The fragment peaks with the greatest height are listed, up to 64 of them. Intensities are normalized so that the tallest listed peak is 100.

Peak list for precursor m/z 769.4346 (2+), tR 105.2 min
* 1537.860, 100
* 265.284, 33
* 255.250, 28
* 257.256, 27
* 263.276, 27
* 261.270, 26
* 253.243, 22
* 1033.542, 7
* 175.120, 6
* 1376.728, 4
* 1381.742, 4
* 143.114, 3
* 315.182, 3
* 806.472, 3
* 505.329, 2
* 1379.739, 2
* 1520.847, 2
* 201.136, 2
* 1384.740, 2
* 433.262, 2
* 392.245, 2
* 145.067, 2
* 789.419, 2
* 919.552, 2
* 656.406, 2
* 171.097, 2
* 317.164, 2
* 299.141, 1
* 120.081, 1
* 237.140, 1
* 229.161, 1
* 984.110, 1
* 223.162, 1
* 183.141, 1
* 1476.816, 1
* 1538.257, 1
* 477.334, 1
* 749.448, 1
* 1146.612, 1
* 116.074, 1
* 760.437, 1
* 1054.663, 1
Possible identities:
#1 (+304.21)-SLPFGLQSTQR [0.90]
Modified residues: a TMTpro tag on the N-terminus; Molecular formula: C62[13C]7H113N17[15N]2O20; Calculated mass: 1536.8585 Da; Intensity explained: 39%; Backbone bonds with an ion: 6 of 10; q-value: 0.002; Stretches of unproven order: P3-F4, Q7-Q10
Annotation: 175.120 -> y1, 789.419 -> y7, 1033.542 -> y9, 1146.612 -> y10, 392.245 -> b1, 505.329 -> b2, 749.448 -> b4, 806.472 -> b5, 919.552 -> b6, 477.334 -> a2, 760.437 -> prec-H2O 2+, 1537.860 -> prec, 120.081 -> immonium F

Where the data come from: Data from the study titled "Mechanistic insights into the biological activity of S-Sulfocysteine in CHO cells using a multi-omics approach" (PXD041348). In terms of species, the sample is from Cricetulus griseus. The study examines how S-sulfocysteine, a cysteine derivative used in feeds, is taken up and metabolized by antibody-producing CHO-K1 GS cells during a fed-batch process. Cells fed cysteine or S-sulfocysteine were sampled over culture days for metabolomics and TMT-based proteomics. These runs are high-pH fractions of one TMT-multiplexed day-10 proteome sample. Sample details: run type: fraction series; strain: CHO-K1 GS; material: cells; extract: tryptic peptides, high pH reversed-phase fraction; fraction: fraction 4. Cleavage enzyme: trypsin. Note that the instrument was timsTOF Pro.